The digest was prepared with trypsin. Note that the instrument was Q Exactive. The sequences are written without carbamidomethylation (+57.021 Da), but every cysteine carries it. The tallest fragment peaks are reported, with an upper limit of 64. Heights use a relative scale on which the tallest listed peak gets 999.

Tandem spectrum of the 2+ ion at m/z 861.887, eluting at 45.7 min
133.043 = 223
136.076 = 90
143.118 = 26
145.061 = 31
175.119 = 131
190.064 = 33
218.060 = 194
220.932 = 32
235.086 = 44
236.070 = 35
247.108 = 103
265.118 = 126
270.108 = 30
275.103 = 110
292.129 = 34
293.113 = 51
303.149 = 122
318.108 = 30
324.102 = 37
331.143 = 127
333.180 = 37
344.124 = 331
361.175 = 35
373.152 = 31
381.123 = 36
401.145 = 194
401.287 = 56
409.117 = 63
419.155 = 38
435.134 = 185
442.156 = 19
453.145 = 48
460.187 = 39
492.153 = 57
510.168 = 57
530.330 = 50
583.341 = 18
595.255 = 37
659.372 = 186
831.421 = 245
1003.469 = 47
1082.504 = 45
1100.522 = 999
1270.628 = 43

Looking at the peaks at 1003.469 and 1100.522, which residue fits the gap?
Delta = 97.053; match: proline (P) (residue mass 97.053).

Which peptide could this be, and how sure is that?
EYCGIPGDGDEELLR - 0.99

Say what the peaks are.
  175.119 y1
  401.287 y3
  530.330 y4
  659.372 y5
  831.421 y7
  1003.469 y9
  1100.522 y10
  1270.628 y12
  293.113 b2
  453.145 b3
  510.168 b4
  1082.504 y10-H2O
  275.103 b2-H2O
  435.134 b3-H2O
  492.153 b4-H2O
  265.118 a2
  190.064 int(CG-CO)
  218.060 int(CG)
  270.108 int(PGD)
  324.102 int(YC)
  331.143 int(CGI)
  381.123 int(YCG)
  442.156 int(PGDGD)
  133.043 imm(C(cam))
  136.076 imm(Y)

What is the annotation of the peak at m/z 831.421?
That peak, m/z 831.421, is y7: the last 7 residues (GDEELLR), charge 1+.

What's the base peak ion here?
m/z 1100.522: y10, the last 10 residues (PGDGDEELLR), charge 1+.

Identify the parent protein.
Inter-alpha-trypsin inhibitor (P04365), residues 111 to 125 (not unique: other genes encoding it, 1).

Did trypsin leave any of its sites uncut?
None were missed.